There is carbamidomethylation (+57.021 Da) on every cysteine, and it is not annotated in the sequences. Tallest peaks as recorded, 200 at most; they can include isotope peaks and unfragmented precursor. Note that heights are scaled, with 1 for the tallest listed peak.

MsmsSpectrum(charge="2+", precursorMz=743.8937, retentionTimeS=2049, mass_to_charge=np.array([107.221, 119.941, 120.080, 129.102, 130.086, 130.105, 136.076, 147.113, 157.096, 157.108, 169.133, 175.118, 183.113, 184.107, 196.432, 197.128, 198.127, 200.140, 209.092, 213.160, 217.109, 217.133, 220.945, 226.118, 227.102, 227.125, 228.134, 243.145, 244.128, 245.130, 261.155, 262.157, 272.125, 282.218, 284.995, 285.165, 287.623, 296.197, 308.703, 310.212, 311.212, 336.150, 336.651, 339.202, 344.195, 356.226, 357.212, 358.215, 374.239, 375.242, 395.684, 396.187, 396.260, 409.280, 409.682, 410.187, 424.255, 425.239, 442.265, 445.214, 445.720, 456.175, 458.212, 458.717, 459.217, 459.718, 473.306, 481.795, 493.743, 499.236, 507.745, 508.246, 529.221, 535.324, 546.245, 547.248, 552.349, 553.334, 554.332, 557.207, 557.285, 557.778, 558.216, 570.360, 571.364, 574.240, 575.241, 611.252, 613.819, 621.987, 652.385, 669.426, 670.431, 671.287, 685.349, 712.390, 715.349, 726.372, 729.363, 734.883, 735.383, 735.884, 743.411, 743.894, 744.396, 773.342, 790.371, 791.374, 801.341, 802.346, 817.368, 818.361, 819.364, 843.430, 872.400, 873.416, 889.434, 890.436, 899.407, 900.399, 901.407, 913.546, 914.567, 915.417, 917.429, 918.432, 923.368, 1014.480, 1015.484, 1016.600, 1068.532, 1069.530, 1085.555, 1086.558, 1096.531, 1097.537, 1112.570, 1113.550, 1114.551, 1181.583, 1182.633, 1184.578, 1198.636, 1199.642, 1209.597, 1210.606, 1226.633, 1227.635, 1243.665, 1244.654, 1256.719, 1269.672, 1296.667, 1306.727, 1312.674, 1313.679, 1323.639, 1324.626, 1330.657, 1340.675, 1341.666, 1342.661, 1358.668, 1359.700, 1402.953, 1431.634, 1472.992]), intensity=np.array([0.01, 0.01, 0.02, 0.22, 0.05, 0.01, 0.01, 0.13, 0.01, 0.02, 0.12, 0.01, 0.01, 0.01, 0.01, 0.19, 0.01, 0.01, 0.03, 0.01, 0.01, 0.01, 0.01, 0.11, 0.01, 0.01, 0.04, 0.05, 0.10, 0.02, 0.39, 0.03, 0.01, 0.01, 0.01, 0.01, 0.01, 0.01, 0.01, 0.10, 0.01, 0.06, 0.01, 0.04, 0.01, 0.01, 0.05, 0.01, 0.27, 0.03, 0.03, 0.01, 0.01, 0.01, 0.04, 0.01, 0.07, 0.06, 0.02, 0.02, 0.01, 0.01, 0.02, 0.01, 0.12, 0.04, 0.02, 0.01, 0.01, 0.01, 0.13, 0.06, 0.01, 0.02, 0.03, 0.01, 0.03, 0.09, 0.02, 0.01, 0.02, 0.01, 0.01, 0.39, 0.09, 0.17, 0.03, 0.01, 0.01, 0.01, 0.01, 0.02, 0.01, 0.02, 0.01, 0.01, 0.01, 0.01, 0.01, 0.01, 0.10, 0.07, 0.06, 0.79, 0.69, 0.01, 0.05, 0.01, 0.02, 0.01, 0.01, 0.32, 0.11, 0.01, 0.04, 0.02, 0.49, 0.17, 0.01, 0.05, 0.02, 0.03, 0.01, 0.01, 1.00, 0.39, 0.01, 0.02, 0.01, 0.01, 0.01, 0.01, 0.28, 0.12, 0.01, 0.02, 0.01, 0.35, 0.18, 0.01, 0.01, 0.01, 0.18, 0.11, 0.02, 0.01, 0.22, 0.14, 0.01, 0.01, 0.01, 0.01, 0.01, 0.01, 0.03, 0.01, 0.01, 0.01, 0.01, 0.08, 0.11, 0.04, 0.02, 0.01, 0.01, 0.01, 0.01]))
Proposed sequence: RQCEPFVPVLNK (99%)
Elemental formula: C66H107N19O18S
Calculated monoisotopic mass: 1485.7762 Da
Error: -2.3 ppm
Matched intensity: 88%
Bond coverage: 9 of 11
Measured neutral mass: 1485.773 Da
Order taken from the database: R1-Q2, C3-E4
Peak annotations:
  917.429 b_7
  743.894 parent++
  744.396 parent++ 13C
  889.434 a_7
  570.360 y_5
  261.155 y_2
  918.432 b_7 13C
  1113.550 b_9
  818.361 b_6
  1085.555 a_9
  374.239 y_3
  1226.633 b_10
  129.102 y_1-H2O
  197.128 int. VP
  1114.551 b_9 13C
  1198.636 a_10
  890.436 a_7 13C
  574.240 b_4
  1227.635 b_10 13C
  147.113 y_1
  507.745 b_8++
  459.217 b_7++
  1086.558 a_9 13C
  169.133 int. VP-CO
  1199.642 a_10 13C
  819.364 b_6 13C
  244.128 y_2-NH3
  310.212 int. PVL
  735.383 parent-NH3++
  553.334 y_5-NH3
  571.364 y_5 13C
  1340.675 b_11
  735.884 parent-NH3++ 13C
  424.255 int. PVLN
  508.246 b_8++ 13C
  130.086 y_1-NH3
  357.212 y_3-NH3
  790.371 a_6
  900.399 b_7-NH3
  243.145 y_2-H2O
  409.682 b_6++
  459.718 b_7++ 13C
  228.134 int. LN
  209.092 int. EP-H2O
  546.245 a_4
  913.546 y_8
  1312.674 y_11-H2O
  575.241 b_4 13C
  375.242 y_3 13C
  262.157 y_2 13C
  669.426 y_6
  1014.480 b_8
  671.287 b_5
  473.306 y_4
  901.407 b_7-NH3 13C
  801.341 b_6-NH3
  1209.597 b_10-NH3
  120.080 imm. F
  245.130 int. PF
  1323.639 b_11-NH3
  791.374 a_6 13C
  1313.679 y_11-H2O 13C
  356.226 y_3-H2O
  734.883 parent-H2O++
  200.140 int. LN-CO
  217.133 int. PF-CO
  1096.531 b_9-NH3
  227.102 int. EP
  410.187 b_6++ 13C
  557.207 b_4-NH3
  296.197 int. VPV
  409.280 int. VPVL
  344.195 int. PFV
  285.165 b_2
  802.346 b_6-NH3 13C
  1210.606 b_10-NH3 13C
  547.248 a_4 13C
  499.236 b_8-NH3++
  670.431 y_6 13C
  1015.484 b_8 13C
  130.105 y_1-H2O 13C
  358.215 y_3-NH3 13C
  613.819 b_10++
  213.160 int. VL

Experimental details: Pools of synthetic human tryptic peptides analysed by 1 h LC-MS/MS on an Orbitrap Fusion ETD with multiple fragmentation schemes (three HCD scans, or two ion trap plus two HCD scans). Recorded for this sample: run type: standard. Which fragmentation method? HCD. Material: synthetic peptides.